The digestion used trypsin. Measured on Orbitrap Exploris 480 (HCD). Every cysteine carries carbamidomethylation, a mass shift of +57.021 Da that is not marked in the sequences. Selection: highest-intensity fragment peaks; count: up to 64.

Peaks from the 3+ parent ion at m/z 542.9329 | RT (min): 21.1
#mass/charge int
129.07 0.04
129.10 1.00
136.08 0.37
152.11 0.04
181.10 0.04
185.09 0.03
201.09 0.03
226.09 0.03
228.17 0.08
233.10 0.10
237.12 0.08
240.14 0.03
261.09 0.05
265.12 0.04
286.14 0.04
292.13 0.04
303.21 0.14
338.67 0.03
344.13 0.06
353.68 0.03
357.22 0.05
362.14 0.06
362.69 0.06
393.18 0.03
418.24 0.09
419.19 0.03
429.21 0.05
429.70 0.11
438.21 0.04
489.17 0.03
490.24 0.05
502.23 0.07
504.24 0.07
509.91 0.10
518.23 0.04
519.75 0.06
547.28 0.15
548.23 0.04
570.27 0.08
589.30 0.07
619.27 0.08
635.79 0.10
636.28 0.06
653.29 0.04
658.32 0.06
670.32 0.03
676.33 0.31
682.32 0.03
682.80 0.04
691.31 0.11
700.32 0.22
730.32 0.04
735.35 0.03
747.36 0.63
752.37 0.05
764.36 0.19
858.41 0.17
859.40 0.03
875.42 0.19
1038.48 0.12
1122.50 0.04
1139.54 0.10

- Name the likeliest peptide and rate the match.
  1. VKEMTYQAEEDRK (0.99)

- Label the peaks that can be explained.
  129.10	y1-18
136.08	immonium Y
152.11	y2(2+)
228.17	b2
233.10	int. MT
237.12	int. TY-28
261.09	int. EM
265.12	int. TY
292.13	int. YQ
303.21	y2
338.67	y5(2+)
344.13	int. EMT-18
357.22	b3
362.14	int. EMT
393.18	int. TYQ
418.24	y3
429.21	y7-18(2+)
429.70	y7-17(2+)
438.21	y7(2+)
490.24	int. KEMT
509.91	y12(3+)
519.75	y8(2+)
547.28	y4
570.27	y9(2+)
589.30	b5
635.79	y10(2+)
658.32	y5-18
676.33	y5
691.31	y11-18(2+)
700.32	y11(2+)
747.36	y6
752.37	b6
764.36	y12(2+)
858.41	y7-17
875.42	y7
1038.48	y8
1122.50	y9-17
1139.54	y9